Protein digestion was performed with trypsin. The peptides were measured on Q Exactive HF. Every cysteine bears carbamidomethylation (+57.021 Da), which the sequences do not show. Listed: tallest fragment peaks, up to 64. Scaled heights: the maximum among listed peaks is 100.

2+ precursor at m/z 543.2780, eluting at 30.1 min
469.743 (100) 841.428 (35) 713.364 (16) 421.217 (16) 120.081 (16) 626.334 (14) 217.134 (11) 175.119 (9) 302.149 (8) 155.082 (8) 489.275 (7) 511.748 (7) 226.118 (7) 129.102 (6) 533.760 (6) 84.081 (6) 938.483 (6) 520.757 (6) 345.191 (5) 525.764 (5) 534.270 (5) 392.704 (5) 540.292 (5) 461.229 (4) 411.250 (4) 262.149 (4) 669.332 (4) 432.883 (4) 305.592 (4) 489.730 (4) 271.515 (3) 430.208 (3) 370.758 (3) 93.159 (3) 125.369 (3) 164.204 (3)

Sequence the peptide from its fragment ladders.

A neutral mass of 1084.541 Da follows from the precursor at m/z 543.2780 with charge 2+.

From a start of water plus a proton (19.018), the y ions read from the C-terminal end:
y1 175.119: +156.101 = R
y2 262.149: +87.030 = S
y4 489.275: +227.126 = a gap consistent with A + R, or L/I + N, or Q + V
y5 626.334: +137.059 = H
y6 713.364: +87.030 = S
y(n) 841.428: +128.064 = a gap consistent with Q, or A + G
y(n) 938.483: +97.055 = P
Remaining mass between the last y ion and MH+: 147.07 = F

Sequence with mass gaps: FP[gap 128.064]SH[gap 227.126]SR.

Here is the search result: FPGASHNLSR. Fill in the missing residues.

Gap 128.064 -> GA (128.059)
Gap 227.126 -> NL (227.127)
Whole peptide: calculated 1084.541 Da, measured 1084.541.

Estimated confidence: near certain, 99%
Peak labels: 120.081 is imm F | 155.082 is internal PG | 175.119 is y1 | 217.134 is a2 | 226.118 is internal PGA | 262.149 is y2 | 302.149 is b3 | 392.704 is y7^2+ | 421.217 is y8^2+ | 461.229 is y9-NH3^2+ | 469.743 is y9^2+ | 489.275 is y4 | 534.270 is prec-H2O^2+ | 626.334 is y5 | 713.364 is y6 | 841.428 is y8 | 938.483 is y9